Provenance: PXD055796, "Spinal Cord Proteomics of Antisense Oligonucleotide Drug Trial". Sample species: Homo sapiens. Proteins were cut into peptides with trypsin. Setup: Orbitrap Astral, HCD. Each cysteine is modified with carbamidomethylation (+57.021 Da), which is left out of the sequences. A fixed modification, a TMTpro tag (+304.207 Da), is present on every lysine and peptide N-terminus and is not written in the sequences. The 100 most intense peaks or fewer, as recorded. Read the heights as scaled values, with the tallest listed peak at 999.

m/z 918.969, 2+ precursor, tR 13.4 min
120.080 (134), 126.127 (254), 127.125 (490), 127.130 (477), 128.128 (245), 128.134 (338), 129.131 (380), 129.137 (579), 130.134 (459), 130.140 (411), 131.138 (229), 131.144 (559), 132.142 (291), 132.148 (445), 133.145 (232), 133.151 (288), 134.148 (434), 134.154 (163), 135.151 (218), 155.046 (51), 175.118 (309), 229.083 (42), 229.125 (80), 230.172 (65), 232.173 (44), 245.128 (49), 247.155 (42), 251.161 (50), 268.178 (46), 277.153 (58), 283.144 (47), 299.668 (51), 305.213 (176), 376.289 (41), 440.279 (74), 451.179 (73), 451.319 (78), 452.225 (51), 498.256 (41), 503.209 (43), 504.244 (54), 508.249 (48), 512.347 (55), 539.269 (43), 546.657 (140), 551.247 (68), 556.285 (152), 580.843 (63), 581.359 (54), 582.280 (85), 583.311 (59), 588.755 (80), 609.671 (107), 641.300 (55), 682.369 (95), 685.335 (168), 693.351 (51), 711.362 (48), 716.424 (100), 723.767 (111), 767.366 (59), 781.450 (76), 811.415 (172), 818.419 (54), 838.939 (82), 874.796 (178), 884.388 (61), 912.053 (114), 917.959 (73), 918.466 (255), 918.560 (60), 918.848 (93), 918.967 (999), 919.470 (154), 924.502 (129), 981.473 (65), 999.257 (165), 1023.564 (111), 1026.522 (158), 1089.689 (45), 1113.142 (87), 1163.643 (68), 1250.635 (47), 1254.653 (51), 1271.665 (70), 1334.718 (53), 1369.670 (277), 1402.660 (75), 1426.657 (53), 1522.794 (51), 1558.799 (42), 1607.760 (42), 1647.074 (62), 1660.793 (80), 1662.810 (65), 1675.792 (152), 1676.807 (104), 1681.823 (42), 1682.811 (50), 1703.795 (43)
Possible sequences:
1. YDVEIVEEYFAR - almost certain, 99%
Modifications: only the fixed ones
Monoisotopic mass: 1835.9266 Da
Explained intensity: 69%
Backbone bonds with an ion: 9 of 11
Source protein: E3 ubiquitin-protein ligase UBR4 (UBR4, Q5T4S7)
Residues whose order the peaks leave open: Y9-A11
Fragment matches:
918.967: precursor²⁺
129.137: reporter ion
131.144: reporter ion
127.125: reporter ion
127.130: reporter ion
130.134: reporter ion
132.148: reporter ion
134.148: reporter ion
130.140: reporter ion
129.131: reporter ion
128.134: reporter ion
175.118: y1
132.142: reporter ion
133.151: reporter ion
1369.670: y11
126.127: reporter ion
128.128: reporter ion
133.145: reporter ion
131.138: reporter ion
135.151: reporter ion
305.213: intact tag
811.415: b4
685.335: y5
134.154: reporter ion
1026.522: y8
919.470: precursor²⁺ 13C
556.285: y4
120.080: imm(F)
924.502: b5
1023.564: b6
682.369: b3
229.125: y2-NH3
440.279: a1
1662.810: b11
583.311: b2
1254.653: y10
539.269: y4-NH3